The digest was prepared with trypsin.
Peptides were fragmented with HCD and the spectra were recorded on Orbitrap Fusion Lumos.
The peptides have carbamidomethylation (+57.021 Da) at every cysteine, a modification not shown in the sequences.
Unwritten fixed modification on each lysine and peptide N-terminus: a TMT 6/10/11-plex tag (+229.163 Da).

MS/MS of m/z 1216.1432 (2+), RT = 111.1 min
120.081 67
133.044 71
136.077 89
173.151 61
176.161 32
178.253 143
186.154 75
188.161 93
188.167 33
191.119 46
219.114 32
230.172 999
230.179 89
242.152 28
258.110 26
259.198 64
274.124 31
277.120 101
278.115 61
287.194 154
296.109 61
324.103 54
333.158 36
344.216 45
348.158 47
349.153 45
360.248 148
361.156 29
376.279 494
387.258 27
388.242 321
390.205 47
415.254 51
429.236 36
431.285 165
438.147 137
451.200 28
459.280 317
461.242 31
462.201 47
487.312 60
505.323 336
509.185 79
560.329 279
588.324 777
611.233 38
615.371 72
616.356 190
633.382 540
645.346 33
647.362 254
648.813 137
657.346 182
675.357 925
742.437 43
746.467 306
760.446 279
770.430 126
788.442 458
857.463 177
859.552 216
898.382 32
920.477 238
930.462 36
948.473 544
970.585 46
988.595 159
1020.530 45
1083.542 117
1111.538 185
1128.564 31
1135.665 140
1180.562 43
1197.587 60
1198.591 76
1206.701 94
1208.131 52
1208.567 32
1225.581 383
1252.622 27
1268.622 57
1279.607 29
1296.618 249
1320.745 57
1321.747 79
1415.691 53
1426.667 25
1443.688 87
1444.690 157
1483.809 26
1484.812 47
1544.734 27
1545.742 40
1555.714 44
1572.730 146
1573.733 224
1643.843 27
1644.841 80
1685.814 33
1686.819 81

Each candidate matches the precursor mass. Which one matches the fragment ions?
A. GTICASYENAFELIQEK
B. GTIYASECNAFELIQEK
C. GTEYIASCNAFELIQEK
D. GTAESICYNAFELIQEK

D: GTAESICYNAFELIQEK. Looking at matched b and y ions, we get 17 for A, 17 for B, 17 for C and 24 for D.

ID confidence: high, 99%
Fragment assignments:
230.17  cleaved tag
675.36  b5+
588.32  b4+
948.47  b7+
633.38  y3+
376.28  y1+
788.44  b6+
1225.58  b9+
505.32  y2+
388.24  b2+
459.28  b3+
746.47  y4+
760.45  a6+
560.33  a4+
647.36  a5+
1296.62  b10+
920.48  a7+
1573.73  b12+ iso1
859.55  y5+
616.36  y3-NH3+
1111.54  b8+
657.35  b5-H2O+
431.29  a3+
988.60  y6+
287.19  b1+
360.25  a2+
1572.73  b12+
1135.67  y7+
438.15  internal CYN
770.43  b6-H2O+
1083.54  a8+
277.12  internal FE
1206.70  y8+
136.08  immonium Y
1443.69  b11+
509.19  internal CYNA
1321.75  y9+ iso1
1198.59  a9+ iso1
615.37  y3-H2O+
133.04  immonium C(cam)
120.08  immonium F
259.20  a1+
278.12  internal YN
296.11  internal CY-CO
1197.59  a9+
487.31  y2-H2O+
1320.75  y9+
1268.62  a10+
324.10  internal CY
1415.69  a11+
348.16  internal AFE
390.21  internal FEL
462.20  internal NAFE
191.12  internal AF-CO
970.59  y6-H2O+
349.15  internal YNA
1555.71  b12-NH3+
1545.74  a12+ iso1
333.16  internal NAF
930.46  b7-H2O+
1685.81  b13+
219.11  internal AF
274.12  internal IC
461.24  internal AFEL
361.16  internal SIC
242.15  internal IQ
1643.84  y11+
1544.73  a12+
258.11  internal QE
1483.81  y10+
1426.67  b11-NH3+